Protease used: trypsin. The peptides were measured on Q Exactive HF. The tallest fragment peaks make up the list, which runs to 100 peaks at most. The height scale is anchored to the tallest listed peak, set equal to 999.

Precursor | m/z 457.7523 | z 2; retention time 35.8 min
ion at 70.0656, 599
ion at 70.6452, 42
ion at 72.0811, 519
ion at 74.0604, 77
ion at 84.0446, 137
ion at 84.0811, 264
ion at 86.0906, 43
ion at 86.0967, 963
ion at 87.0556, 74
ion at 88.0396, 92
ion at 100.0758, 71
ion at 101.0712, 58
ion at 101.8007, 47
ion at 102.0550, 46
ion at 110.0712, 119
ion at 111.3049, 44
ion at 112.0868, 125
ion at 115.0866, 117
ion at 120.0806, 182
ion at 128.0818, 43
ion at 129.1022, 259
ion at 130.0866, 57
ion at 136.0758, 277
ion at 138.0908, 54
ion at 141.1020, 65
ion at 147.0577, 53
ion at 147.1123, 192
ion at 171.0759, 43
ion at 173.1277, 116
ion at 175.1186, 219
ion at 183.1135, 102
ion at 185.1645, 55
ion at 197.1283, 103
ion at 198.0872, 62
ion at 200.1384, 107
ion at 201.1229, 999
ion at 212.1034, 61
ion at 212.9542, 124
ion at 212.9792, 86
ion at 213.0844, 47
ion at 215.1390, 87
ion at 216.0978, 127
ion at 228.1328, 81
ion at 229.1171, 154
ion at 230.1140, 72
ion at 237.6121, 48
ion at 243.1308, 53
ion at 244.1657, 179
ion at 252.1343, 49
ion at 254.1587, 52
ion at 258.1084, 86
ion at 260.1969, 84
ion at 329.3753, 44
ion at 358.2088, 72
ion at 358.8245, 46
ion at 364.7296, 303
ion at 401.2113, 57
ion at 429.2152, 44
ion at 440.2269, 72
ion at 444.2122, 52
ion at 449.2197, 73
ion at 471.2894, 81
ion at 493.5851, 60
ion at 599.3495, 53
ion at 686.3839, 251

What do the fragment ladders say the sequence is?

The precursor at m/z 457.7523 with charge 2+ has a neutral mass of 913.490 Da.

Reading from the C-terminal end, the y series starts at water plus a proton (19.018):
y1 147.1123: +128.0945 = K
y2 244.1657: +97.0534 = P
y3 358.2088: +114.0431 = N
y4 471.2894: +113.0806 = L/I
y5 599.3495: +128.0601 = Q
y6 686.3839: +87.0344 = S
Step from the final y ion to the whole peptide (MH+): 228.11 = a gap that fits D + L/I, or E + V (order open)

b series, reading in from the N-terminus, initial value a proton (1.007):
b2 229.1171: +228.1098 = a gap that fits D + L/I, or E + V, or M + P (order open)
b4 444.2122: +215.0951 = a gap that fits N + T, or Q + S (order open)

Together the steps give (228.1098 Da)SQLNPK, with each open stretch written as its mass. I and L are not distinguished.

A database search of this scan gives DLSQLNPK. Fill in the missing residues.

228.1098 = DL (calculated 228.111)
Its calculated mass is 913.487 Da, and the precursor gives 913.490.

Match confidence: confident, 99%
Annotation: 70.0656 -> P immonium; 84.0446 -> Q-NH3 immonium; 84.0811 -> K-NH3 immonium; 86.0967 -> L/I immonium; 87.0556 -> N immonium; 88.0396 -> a1; 101.0712 -> Q immonium; 129.1022 -> y1-H2O; 130.0866 -> y1-NH3; 147.1123 -> y1; 198.0872 -> int(SQ-H2O); 200.1384 -> int(LN-CO); 201.1229 -> a2; 212.1034 -> int(NP); 216.0978 -> int(SQ); 228.1328 -> int(LN); 229.1171 -> b2; 244.1657 -> y2; 358.2088 -> y3; 444.2122 -> b4; 471.2894 -> y4; 599.3495 -> y5; 686.3839 -> y6